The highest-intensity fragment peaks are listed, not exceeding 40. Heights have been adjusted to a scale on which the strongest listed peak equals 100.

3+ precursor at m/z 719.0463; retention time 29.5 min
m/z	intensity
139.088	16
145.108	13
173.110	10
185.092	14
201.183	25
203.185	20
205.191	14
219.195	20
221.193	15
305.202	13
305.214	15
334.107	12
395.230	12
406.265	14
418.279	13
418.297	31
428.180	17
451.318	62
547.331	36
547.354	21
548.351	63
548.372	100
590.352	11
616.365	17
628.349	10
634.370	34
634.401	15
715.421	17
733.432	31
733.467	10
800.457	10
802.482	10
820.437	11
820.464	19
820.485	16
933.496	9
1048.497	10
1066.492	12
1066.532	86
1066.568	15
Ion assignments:
  185.092 int(PS)
  334.107 int(SMD)
  418.297 b1
  451.318 y1
  547.331 b2
  548.372 y2
  616.365 b3-H2O
  634.370 b3
  715.421 b4-H2O
  733.432 b4
  820.464 b5
  933.496 b6-H2O
  1066.532 b7
Putative IDs:
1. (+304.21)-LESVSMDPSNENPK(+304.21)	0.90
Mods: an iTRAQ 8-plex tag on the N-terminus and an iTRAQ 8-plex tag on K14 | Chemical formula: C77[13C]14H151N23[15N]2O32S | Calculated monoisotopic mass: 2154.1088 Da | Mass error: +3.8 ppm | Bonds covered: 8 of 13 | From protein: RNA helicase (DNAI3, A0ABI7X8E1) | Location: 556-569 | Observed mass: 2154.117 Da | Order taken from the database: M6-D7, P8-N12

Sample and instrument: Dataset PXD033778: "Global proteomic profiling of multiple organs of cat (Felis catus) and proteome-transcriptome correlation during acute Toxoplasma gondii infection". The sample originates from Felis catus. Enzyme used for proteolysis: trypsin. Which instrument? TripleTOF 5600.